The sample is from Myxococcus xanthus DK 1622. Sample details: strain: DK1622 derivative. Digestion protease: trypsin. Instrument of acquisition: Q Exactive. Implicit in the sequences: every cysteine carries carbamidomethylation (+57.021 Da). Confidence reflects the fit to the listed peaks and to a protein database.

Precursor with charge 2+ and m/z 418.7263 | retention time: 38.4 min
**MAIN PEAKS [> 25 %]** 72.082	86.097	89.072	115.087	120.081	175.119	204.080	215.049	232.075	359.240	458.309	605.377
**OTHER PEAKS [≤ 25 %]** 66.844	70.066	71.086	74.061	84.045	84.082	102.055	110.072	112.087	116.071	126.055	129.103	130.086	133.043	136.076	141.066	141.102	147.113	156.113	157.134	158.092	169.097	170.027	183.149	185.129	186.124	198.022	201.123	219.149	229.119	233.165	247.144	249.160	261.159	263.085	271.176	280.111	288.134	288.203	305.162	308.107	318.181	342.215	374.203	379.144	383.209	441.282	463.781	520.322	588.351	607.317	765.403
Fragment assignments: 175.12 -> y1 +R; 288.20 -> y2 +I; 359.24 -> y3 +A; 458.31 -> y4 +V; 605.38 -> y5 +F; 765.40 -> y6 +C; 383.21 -> y6²⁺; 232.08 -> b2 +AC; 379.14 -> b3 +F; 158.09 -> y1-NH3; 271.18 -> y2-NH3; 342.22 -> y3-NH3; 441.28 -> y4-NH3; 588.35 -> y5-NH3; 204.08 -> a2; 157.13 -> AI-CO internal; 185.13 -> AI internal; 219.15 -> FV-CO internal; 247.14 -> FV internal; 280.11 -> CF-CO internal; 308.11 -> CF internal; 318.18 -> FVA internal; 72.08 -> V immonium; 86.10 -> L/I immonium; 112.09 -> R-NH3 immonium; 120.08 -> F immonium; 133.04 -> C(cam) immonium
Best hit: ACFVAIR, 99%
Modifications: only the fixed ones; Formula: C37H61N11O9S; Calculated mass: 835.4374 Da; Error: +0.7 ppm; Bond coverage: 6 of 6; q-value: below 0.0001; Protein match: Non-ribosomal peptide synthase/polyketide synthase (MXAN_4299, Q1D4E9); Location: 2390-2396; Protein's organism: Myxococcus xanthus; Residues whose order the peaks leave open: none